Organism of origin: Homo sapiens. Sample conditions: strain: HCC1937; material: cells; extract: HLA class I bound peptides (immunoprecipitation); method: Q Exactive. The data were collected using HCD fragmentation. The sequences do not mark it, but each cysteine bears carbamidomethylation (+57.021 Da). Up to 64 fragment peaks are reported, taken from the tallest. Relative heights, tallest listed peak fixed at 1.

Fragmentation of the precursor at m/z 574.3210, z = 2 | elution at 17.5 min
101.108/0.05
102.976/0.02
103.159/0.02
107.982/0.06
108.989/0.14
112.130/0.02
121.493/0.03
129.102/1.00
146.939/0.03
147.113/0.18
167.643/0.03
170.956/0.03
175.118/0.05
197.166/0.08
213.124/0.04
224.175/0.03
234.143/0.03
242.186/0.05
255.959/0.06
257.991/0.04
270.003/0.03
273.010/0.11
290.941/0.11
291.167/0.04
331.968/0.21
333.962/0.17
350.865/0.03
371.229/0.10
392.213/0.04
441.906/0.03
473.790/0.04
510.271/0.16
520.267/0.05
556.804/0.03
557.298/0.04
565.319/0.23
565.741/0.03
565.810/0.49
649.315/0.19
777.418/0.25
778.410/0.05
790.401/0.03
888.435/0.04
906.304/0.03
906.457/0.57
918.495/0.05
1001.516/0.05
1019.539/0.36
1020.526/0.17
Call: KLEKEQTGSK
Assignment confidence: 99%
Formula: C48H86N14O18 | Precursor mass error: +2.6 ppm | Matched intensity: 69% | Protein match: PC4 and SFRS1-interacting protein (PSIP1, O75475) | Protein positions: 467-476 | Taxon: Homo sapiens | Order not fixed by the main ion series: none
Marked peaks: 147.113: y1, 234.143: y2, 291.167: y3, 392.213: y4, 520.267: y5, 649.315: y6, 777.418: y7, 906.457: y8, 1019.539: y9, 510.271: y9^2, 242.186: b2, 371.229: b3, 1001.516: b9, 129.102: y1-18, 888.435: y8-18, 224.175: b2-18, 101.108: a1, 565.319: precursor-18^2, 565.810: precursor-17^2